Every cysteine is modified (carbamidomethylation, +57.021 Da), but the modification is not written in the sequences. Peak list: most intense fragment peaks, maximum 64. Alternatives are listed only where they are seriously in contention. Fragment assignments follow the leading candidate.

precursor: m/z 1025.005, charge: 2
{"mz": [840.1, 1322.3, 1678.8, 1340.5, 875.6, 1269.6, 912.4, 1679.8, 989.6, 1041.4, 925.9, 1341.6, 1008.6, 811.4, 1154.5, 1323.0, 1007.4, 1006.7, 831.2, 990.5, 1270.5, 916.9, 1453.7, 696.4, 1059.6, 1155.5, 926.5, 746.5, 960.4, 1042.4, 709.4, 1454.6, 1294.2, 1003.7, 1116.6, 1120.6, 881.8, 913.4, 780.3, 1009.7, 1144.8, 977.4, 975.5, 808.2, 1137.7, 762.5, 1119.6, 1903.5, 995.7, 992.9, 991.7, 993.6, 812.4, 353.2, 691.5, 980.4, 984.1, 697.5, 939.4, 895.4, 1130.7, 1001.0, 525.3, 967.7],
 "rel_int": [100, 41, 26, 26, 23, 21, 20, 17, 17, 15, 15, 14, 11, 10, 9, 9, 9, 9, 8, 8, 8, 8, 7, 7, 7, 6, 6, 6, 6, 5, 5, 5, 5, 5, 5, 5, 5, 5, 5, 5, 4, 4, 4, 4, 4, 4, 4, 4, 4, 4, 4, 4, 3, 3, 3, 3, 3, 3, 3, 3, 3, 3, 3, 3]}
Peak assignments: 353.2 (b4-H2O); 691.5 (b7-H2O); 696.4 (y6); 697.5 (y6 isotope); 709.4 (b7); 762.5 (b8-H2O); 780.3 (b8); 811.4 (y7); 812.4 (y7 isotope); 840.1 (y15++); 875.6 (y16++); 895.4 (b9); 912.4 (y8); 913.4 (y8 isotope); 916.9 (y17-H2O++); 925.9 (y17++); 975.5 (y18++); 1008.6 (b10); 1009.7 (b10 isotope); 1041.4 (y9); 1042.4 (y9 isotope); 1119.6 (b11-H2O); 1120.6 (b11-NH3); 1137.7 (b11); 1154.5 (y10); 1155.5 (y10 isotope); 1269.6 (y11); 1270.5 (y11 isotope); 1340.5 (y12); 1341.6 (y12 isotope); 1453.7 (y13); 1454.6 (y13 isotope); 1678.8 (y15); 1679.8 (y15 isotope)
ID: VVTAPQIADLETDSDM[+15.9949]TVK
Posterior probability: 99%
Mods: oxidation on M16
Elemental formula: C86H145N21O34S
Backbone bonds with an ion: 12 of 18
Order not shown by the fragments: P5-Q6, S14-K19

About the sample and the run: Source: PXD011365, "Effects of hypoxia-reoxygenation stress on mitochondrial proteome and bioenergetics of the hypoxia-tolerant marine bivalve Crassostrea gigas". The sample was sourced from Magallana gigas. Sample conditions: material: gill mitochondria; extract: phosphoprotein-enriched mitochondrial proteins. Digestion was done with trypsin. The fragment scans are low resolution (about ±0.5 m/z).